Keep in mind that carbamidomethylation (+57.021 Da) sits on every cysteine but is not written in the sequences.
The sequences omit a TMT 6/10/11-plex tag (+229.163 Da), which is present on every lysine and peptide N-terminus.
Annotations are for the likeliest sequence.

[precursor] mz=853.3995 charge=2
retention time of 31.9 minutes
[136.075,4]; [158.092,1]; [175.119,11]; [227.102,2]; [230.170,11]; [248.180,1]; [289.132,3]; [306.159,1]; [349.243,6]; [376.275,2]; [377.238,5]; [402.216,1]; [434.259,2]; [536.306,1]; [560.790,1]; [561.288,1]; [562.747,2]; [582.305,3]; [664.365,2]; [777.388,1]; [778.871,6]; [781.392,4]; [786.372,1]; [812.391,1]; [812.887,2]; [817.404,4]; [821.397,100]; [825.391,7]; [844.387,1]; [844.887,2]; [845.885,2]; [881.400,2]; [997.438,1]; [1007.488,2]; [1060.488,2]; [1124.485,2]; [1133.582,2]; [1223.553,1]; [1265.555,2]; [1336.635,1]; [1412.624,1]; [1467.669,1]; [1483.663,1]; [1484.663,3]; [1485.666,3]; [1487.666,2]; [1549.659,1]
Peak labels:
175.119 y1
306.159 y2
582.305 y4
825.391 y6
997.438 y8
377.238 b1
434.259 b2
881.400 b6
1124.485 b8
158.092 y1-NH3
289.132 y2-NH3
402.216 y3-NH3
1265.555 y11-CH4SO
817.404 b6-CH4SO
1060.488 b8-CH4SO
1223.553 b9-CH4SO
1336.635 b10-CH4SO
1467.669 b11-CH4SO
349.243 a1
821.397 precursor-CH4SO²⁺
844.387 precursor-H2O²⁺
844.887 precursor-NH3²⁺
136.075 Y immonium
230.170 whole tag
Top hit: FGM(ox)QGDNEYLMR, probability 99%
Modifications: oxidation on M3; Elemental formula: C70[13C]4H113N18[15N]O23S2; Share of listed intensity explained: 79%; Cleavages seen: 7 of 11; Residues whose order the peaks leave open: M3-Q4, G5-D6, N7-E8, Y9-L10

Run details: Sample organism: Oceanidesulfovibrio marinus. Sample conditions: run type: fraction series; strain: CS1; material: cells. The proteins underwent trypsin digestion. Instrument: Q Exactive Plus, HCD.